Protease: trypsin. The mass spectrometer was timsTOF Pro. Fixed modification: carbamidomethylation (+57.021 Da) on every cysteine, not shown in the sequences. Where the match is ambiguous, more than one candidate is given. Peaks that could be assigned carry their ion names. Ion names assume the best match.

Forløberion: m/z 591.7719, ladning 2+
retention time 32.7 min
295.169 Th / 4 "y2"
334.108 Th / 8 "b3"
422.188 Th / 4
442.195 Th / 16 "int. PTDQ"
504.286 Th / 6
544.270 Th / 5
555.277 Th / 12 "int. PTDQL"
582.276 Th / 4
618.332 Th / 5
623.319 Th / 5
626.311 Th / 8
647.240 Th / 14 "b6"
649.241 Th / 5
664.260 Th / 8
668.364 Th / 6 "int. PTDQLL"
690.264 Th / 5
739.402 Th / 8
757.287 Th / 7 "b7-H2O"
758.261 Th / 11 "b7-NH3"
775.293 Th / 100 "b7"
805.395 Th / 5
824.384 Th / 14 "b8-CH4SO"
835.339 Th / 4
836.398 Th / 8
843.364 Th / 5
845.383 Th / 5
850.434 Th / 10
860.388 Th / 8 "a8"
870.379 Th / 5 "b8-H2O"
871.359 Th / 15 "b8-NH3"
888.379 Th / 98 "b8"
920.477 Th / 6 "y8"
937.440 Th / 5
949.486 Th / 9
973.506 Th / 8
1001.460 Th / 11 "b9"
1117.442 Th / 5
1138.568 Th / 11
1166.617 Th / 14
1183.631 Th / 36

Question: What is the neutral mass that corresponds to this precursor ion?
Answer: Subtract 1.00728 from the m/z and multiply the result by 2: 1181.529 Da.

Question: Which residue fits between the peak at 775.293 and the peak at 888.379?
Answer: A gap of 113.086 fits leucine or isoleucine (L/I), residue mass 113.084.

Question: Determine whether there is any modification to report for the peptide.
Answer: Yes, modified as follows: oxidation on M2.

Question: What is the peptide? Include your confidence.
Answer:
1. DM[Oxidation]APTDQLLY 0.99